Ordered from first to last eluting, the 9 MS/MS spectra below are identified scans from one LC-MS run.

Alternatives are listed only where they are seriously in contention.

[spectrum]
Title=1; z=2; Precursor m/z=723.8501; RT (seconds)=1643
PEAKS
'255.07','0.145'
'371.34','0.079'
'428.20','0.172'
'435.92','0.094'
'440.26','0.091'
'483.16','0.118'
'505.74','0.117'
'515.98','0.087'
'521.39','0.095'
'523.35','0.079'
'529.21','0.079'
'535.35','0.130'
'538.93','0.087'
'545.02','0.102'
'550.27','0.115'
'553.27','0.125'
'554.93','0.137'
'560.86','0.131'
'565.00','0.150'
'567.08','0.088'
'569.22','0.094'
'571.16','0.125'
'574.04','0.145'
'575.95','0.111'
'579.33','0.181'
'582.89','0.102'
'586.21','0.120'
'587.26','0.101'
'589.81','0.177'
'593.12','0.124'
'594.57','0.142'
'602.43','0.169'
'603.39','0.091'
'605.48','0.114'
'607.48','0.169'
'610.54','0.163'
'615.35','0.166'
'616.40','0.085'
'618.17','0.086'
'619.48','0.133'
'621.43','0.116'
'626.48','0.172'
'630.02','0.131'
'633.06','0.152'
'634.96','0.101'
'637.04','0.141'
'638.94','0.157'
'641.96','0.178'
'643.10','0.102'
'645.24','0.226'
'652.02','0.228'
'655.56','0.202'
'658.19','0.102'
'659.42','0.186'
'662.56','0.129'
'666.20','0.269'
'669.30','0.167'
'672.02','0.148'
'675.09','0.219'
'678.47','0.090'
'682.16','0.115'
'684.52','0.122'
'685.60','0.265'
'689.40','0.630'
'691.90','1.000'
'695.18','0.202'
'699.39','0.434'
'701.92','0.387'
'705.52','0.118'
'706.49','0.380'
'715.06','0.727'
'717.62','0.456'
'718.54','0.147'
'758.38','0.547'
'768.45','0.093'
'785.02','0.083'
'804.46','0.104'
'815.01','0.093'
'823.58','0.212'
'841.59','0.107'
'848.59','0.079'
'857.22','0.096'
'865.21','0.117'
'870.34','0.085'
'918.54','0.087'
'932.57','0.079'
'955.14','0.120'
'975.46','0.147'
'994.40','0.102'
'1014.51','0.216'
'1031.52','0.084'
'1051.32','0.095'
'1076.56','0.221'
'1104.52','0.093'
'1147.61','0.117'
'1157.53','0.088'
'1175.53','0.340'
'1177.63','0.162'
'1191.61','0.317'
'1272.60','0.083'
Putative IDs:
1) VRDTGNDSASTAPR (99%)
Fragment ions: 602.43 = y6, 689.40 = y7, 804.46 = y8, 918.54 = y9, 975.46 = y10, 1076.56 = y11, 538.93 = y11++, 1191.61 = y12, 371.34 = b3, 529.21 = b5, 758.38 = b7, 1104.52 = b11, 1175.53 = b12, 1272.60 = b13, 1157.53 = b12-H2O, 615.35 = a6, 715.06 = precursor-H2O++

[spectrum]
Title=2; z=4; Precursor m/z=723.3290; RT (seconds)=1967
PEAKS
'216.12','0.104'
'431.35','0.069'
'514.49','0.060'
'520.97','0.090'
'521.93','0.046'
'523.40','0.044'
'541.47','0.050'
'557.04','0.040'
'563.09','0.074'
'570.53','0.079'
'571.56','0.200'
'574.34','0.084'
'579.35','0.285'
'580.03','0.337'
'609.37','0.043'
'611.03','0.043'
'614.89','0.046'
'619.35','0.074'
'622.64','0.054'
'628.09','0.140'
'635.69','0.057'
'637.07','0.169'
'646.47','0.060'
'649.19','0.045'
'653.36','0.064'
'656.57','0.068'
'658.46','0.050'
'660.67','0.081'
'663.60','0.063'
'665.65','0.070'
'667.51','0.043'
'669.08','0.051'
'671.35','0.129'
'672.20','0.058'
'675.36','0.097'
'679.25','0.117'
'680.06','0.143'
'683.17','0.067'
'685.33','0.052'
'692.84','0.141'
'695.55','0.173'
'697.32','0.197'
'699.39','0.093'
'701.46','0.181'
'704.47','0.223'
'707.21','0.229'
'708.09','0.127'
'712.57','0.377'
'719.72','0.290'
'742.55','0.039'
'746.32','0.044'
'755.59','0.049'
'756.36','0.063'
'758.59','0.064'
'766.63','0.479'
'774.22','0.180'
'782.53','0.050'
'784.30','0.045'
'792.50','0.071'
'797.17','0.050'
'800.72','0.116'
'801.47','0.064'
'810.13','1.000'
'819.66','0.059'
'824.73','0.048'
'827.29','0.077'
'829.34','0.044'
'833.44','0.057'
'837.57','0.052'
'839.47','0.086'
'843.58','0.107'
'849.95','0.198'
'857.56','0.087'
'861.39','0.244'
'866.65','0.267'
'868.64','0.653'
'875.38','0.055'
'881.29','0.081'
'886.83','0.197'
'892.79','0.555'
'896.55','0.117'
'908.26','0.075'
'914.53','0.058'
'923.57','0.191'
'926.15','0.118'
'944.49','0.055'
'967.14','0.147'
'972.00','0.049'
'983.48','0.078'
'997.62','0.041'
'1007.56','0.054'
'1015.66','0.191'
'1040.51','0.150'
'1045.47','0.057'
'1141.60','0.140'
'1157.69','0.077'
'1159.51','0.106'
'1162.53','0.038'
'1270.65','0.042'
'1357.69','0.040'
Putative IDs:
1) SQQC[Carbamidomethyl]RNSPSNLSSSSETGSGGSTYRQK (99%)
Fragment ions: 695.55 = y5, 782.53 = y6, 839.47 = y7, 896.55 = y8, 983.48 = y9, 1040.51 = y10, 520.97 = y10++, 1141.60 = y11, 1270.65 = y12, 1357.69 = y13, 679.25 = y13++, 766.63 = y15++, 810.13 = y16++, 923.57 = y18++, 967.14 = y19++, 1015.66 = y20++, 849.95 = y24+++, 892.79 = y25+++, 216.12 = b2, 774.22 = b6, 861.39 = b7, 1045.47 = b9, 1159.51 = b10, 580.03 = b10++, 637.07 = b11++, 875.38 = b16++, 926.15 = b17++, 857.56 = y17-H2O++, 756.36 = b6-H2O, 866.65 = y17++ or b16-H2O++

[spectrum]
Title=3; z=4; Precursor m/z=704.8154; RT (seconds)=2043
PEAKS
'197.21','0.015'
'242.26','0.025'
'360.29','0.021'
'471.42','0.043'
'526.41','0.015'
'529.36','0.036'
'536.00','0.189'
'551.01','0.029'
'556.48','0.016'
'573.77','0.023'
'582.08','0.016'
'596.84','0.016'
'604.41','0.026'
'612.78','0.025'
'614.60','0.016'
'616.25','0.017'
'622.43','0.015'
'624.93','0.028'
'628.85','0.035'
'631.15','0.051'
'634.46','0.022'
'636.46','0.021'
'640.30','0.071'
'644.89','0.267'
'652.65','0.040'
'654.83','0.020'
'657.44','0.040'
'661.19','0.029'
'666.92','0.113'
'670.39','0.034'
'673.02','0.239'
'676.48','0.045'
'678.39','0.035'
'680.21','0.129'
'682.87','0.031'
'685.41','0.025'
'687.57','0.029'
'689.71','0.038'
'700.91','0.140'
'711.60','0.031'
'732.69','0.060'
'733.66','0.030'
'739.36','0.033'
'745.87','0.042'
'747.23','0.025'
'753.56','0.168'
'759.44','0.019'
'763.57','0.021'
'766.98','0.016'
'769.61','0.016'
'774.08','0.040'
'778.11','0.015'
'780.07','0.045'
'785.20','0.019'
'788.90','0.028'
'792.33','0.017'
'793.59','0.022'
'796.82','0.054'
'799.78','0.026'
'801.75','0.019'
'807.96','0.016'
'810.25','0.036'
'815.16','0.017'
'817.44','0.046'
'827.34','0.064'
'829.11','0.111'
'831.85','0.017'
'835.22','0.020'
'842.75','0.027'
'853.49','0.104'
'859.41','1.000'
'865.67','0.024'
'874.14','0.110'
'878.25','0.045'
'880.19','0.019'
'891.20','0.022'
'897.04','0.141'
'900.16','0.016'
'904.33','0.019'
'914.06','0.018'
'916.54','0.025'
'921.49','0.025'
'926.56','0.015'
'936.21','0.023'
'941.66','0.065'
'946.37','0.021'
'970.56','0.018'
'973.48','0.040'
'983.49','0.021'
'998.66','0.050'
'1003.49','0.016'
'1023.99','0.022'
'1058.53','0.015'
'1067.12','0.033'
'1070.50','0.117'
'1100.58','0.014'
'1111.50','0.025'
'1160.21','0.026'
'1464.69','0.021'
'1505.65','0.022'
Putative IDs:
1) KLPC[Carbamidomethyl]GQHNC[Carbamidomethyl]EKPC[Carbamidomethyl]HPGVC[Carbamidomethyl]QPC[Carbamidomethyl]PR (99%)
Fragment ions: 529.36 = y4, 657.44 = y5, 817.44 = y6, 916.54 = y7, 973.48 = y8, 1070.50 = y9, 536.00 = y9++, 1464.69 = y12, 998.66 = y16++, 1067.12 = y17++, 859.41 = y21+++, 897.04 = y22+++, 242.26 = b2, 874.14 = b14++, 640.30 = y5-NH3

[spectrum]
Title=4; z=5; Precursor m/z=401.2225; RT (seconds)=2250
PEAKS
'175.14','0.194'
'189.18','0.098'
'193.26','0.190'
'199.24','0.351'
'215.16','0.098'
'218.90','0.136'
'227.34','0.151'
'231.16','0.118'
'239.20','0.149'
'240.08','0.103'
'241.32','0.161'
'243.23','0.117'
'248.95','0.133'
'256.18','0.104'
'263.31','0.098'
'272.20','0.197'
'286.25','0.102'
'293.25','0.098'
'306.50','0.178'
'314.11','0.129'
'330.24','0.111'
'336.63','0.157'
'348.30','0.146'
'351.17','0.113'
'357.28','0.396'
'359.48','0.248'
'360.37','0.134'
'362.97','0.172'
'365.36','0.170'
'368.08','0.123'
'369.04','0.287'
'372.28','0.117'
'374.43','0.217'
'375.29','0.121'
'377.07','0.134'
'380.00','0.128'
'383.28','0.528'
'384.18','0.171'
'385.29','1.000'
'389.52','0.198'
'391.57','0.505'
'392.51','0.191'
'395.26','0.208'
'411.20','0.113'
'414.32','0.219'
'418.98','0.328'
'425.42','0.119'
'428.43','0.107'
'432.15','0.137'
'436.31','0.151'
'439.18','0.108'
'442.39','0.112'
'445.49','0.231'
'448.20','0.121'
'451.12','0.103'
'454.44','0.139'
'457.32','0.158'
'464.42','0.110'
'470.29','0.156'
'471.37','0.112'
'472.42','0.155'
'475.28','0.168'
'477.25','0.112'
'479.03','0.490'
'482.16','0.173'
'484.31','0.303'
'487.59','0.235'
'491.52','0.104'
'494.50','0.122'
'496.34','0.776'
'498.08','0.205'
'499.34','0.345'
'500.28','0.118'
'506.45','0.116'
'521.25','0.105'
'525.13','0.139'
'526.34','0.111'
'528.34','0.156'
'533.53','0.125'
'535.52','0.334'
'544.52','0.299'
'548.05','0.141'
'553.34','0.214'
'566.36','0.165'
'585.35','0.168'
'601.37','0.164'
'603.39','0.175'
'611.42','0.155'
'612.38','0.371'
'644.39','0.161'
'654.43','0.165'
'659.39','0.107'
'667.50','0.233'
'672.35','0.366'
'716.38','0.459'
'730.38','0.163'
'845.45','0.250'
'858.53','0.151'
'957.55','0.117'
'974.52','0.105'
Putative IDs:
1) VREPAVQQHVKETDPIR (99%)
Fragment ions: 175.14 = y1, 601.37 = y5, 730.38 = y6, 858.53 = y7, 957.55 = y8, 479.03 = y8++, 548.05 = y9++, 484.31 = y12+++, 256.18 = b2, 553.34 = b5, 357.28 = a3, 193.26 = b3++ or y3++, 385.29 = y3 or b3

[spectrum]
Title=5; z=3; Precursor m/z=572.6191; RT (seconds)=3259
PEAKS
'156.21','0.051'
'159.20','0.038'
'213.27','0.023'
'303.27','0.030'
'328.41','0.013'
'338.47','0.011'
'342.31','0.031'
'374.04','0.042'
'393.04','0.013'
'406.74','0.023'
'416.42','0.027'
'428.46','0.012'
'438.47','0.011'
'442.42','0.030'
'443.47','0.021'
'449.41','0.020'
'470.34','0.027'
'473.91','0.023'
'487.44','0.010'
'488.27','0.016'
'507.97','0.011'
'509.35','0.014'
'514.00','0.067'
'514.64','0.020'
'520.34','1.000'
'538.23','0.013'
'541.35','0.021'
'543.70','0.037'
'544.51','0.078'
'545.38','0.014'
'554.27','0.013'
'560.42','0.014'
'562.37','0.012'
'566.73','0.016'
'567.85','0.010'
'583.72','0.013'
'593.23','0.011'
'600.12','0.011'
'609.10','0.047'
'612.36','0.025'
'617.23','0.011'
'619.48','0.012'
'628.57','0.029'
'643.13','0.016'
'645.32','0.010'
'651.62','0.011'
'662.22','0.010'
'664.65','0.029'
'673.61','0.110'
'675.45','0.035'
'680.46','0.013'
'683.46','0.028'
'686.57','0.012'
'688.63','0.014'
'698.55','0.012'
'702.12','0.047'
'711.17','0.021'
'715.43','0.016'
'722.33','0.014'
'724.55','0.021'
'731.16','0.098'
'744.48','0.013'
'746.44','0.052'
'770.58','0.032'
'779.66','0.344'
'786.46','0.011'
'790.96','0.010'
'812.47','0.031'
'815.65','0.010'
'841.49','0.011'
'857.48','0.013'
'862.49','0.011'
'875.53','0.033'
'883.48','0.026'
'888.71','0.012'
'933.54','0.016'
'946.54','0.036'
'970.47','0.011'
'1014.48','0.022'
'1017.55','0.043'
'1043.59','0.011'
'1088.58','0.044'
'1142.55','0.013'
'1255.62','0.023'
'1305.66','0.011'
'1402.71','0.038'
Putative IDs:
1) SAPDEKAAAEAMKIFH (99%)
Fragment ions: 156.21 = y1, 303.27 = y2, 416.42 = y3, 544.51 = y4, 675.45 = y5, 746.44 = y6, 875.53 = y7, 946.54 = y8, 473.91 = y8++, 1017.55 = y9, 1088.58 = y10, 609.10 = y11++, 673.61 = y12++, 731.16 = y13++, 779.66 = y14++, 520.34 = y14+++, 159.20 = b2, 841.49 = b9, 545.38 = y4 13C

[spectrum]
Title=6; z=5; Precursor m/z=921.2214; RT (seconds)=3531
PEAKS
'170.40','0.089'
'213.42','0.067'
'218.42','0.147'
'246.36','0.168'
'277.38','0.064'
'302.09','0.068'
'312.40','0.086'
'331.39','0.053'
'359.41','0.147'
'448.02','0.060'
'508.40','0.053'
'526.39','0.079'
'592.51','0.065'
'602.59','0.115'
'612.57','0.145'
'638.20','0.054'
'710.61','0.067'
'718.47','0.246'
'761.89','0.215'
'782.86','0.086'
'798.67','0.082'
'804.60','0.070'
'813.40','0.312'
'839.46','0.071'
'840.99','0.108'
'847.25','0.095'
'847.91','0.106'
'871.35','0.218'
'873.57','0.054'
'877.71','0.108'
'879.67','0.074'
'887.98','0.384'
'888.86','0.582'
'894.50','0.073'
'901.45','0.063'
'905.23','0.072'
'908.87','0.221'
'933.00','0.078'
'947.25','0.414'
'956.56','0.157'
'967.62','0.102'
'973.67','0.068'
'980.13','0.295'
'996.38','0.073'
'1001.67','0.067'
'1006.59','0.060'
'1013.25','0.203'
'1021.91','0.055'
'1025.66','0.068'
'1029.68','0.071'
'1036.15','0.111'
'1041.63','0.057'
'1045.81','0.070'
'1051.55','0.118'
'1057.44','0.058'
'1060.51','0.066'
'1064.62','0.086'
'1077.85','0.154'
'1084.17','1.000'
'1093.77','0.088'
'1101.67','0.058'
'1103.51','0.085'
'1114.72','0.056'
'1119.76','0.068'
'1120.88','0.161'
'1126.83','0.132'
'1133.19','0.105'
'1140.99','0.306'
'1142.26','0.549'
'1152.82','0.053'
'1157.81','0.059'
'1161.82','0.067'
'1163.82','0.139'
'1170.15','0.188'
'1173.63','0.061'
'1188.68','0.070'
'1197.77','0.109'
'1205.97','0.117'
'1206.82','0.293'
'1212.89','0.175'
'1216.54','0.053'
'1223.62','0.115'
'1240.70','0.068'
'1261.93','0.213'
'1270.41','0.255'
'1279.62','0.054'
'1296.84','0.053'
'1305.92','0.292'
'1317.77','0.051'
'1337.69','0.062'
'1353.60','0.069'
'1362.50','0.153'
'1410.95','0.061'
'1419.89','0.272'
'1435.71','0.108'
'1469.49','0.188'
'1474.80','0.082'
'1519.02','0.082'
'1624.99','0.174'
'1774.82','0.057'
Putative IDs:
1) NMIENSMFEEEPDVVDLAKEPC[Carbamidomethyl]LHPLEPDEAEYEPRSSR (99%)
Fragment ions: 894.50 = y7, 448.02 = y7++, 1223.62 = y10, 612.57 = y10++, 1435.71 = y12, 718.47 = y12++, 782.86 = y13++, 839.46 = y14++, 1774.82 = y15, 887.98 = y15++, 956.56 = y16++, 1205.97 = y20++, 804.60 = y20+++, 1270.41 = y21++, 847.25 = y21+++, 1305.92 = y22++, 1362.50 = y23++, 1419.89 = y24++, 947.25 = y24+++, 1469.49 = y25++, 980.13 = y25+++, 1519.02 = y26++, 1051.55 = y27+++, 1624.99 = y28++, 1126.83 = y29+++, 1212.89 = y31+++, 359.41 = b3, 967.62 = b8, 1013.25 = y17++ or y26+++, 1261.93 = y32+++ or y21-NH3++

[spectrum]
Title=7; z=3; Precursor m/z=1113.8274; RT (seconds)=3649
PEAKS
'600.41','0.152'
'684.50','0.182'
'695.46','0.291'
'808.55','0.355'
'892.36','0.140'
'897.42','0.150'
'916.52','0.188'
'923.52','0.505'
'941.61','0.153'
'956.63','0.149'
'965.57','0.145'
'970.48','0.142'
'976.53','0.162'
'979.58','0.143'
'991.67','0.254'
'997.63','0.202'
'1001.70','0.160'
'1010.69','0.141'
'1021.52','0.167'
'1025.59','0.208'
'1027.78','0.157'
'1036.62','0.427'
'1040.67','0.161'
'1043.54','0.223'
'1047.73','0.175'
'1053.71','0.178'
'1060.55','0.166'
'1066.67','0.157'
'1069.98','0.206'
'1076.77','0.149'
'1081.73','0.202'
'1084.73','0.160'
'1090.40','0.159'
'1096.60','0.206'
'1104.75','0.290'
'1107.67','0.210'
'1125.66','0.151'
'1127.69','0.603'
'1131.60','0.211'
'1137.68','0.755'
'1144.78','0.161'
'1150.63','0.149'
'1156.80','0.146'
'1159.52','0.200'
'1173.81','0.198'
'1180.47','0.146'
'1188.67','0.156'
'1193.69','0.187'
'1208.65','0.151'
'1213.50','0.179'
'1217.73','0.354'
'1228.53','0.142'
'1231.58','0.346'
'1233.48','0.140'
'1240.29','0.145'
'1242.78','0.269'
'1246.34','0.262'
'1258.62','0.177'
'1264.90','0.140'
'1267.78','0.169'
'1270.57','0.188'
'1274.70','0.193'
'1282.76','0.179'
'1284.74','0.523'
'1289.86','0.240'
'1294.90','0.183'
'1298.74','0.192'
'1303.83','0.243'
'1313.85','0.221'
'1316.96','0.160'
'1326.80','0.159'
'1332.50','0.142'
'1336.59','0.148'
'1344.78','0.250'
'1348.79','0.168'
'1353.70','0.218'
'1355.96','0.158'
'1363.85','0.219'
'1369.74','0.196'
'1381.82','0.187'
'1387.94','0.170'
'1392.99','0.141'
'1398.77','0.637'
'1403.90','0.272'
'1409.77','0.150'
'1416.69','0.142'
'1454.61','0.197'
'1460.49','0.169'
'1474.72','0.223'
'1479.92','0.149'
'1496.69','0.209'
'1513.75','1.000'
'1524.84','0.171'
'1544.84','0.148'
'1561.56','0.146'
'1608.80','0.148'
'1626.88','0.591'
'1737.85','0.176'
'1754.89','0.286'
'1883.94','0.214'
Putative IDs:
1) C[Carbamidomethyl]MQNTVDGPSEVVEDYLC[Carbamidomethyl]DPEEMPIGARK (90%)
Fragment ions: 1127.69 = y10, 1242.78 = y11, 897.42 = y15++, 1125.66 = y19++, 1217.73 = y21++, 1246.34 = y22++, 1303.83 = y23++, 1403.90 = y25++, 1524.84 = y27++, 1090.40 = b10, 1284.74 = b22++, 1398.77 = b24++

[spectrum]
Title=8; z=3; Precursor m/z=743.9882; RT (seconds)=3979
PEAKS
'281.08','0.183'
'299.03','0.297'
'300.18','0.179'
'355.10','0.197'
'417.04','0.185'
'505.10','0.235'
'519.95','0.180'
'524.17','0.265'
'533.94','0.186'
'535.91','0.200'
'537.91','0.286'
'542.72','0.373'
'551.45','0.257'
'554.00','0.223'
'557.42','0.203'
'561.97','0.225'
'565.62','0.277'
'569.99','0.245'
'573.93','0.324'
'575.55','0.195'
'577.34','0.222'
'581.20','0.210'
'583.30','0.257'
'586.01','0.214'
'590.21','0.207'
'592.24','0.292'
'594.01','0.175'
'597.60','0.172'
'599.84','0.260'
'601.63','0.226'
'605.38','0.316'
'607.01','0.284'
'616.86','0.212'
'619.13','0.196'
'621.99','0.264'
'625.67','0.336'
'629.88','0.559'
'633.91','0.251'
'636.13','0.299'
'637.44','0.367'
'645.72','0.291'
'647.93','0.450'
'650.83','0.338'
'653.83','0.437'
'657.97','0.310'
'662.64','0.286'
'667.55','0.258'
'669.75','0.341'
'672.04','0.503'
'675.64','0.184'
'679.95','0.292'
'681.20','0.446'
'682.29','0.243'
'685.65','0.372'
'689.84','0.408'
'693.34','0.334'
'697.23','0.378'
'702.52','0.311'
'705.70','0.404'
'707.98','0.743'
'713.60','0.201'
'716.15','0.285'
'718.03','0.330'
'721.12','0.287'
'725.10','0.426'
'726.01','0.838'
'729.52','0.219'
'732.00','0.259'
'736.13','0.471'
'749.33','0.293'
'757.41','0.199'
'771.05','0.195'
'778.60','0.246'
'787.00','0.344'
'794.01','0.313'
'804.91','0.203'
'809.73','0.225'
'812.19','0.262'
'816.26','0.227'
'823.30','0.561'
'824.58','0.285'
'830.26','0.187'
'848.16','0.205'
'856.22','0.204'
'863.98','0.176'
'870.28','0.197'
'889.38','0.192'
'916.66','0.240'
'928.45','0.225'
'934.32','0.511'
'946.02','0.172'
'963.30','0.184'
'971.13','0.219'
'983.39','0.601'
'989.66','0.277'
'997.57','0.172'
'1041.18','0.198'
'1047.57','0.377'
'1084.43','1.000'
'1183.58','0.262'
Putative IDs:
1) MAVDEMEQLVTC[Carbamidomethyl]SMDDTVR (90%)
Fragment ions: 605.38 = y5, 823.30 = y7, 983.39 = y8, 1084.43 = y9, 542.72 = y9++, 1183.58 = y10, 592.24 = y10++, 934.32 = b8, 1047.57 = b9, 524.17 = b9++, 573.93 = b10++, 928.45 = b16++

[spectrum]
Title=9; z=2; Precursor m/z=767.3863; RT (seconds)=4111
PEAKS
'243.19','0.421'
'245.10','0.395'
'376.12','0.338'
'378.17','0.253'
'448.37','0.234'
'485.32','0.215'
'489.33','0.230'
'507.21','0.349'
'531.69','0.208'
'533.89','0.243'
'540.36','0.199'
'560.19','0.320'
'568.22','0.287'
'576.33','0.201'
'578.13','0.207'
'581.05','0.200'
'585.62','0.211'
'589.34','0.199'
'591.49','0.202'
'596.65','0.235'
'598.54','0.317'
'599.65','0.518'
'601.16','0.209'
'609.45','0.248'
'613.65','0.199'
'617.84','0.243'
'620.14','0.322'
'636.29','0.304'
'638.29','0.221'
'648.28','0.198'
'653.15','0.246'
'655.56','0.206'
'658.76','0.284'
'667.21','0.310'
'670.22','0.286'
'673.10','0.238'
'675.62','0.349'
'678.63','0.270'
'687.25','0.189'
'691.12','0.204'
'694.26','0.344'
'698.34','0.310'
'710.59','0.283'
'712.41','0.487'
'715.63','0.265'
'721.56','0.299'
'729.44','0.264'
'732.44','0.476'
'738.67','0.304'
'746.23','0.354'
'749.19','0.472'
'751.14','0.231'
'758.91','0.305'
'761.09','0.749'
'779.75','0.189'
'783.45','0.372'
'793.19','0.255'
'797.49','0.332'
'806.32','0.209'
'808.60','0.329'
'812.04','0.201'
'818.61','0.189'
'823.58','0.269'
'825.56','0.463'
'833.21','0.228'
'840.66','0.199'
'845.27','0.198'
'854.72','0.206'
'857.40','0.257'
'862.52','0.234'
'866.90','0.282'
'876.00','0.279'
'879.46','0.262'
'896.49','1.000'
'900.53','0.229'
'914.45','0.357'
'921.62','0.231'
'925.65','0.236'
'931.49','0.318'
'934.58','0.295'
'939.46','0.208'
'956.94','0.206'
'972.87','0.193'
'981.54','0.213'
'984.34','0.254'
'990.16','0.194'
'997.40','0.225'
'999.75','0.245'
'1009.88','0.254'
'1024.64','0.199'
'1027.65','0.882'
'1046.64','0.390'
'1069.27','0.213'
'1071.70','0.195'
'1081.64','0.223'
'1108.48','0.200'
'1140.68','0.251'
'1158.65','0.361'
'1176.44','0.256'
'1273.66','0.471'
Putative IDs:
1) INKGADLLAMMDEL (99%)
Fragment ions: 376.12 = y3, 507.21 = y4, 638.29 = y5, 712.41 = b7, 825.56 = b8, 896.49 = b9, 1027.65 = b10, 1158.65 = b11, 1273.66 = b12, 1140.68 = b11-H2O

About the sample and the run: The sample comes from Pogona vitticeps. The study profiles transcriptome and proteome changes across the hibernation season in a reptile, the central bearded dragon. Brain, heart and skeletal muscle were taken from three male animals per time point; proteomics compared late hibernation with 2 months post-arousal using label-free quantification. Tissue homogenized in RIPA buffer with protease inhibitors, trypsin digestion, nanoLC C18 60 min gradient, Orbitrap Fusion Lumos positive DDA, HCD with ion-trap MS2, label-free quantification, Mascot search. Proteins were digested with trypsin. MS used: Orbitrap Fusion Lumos. Low-resolution MS/MS; allow 0.5 m/z on fragment masses.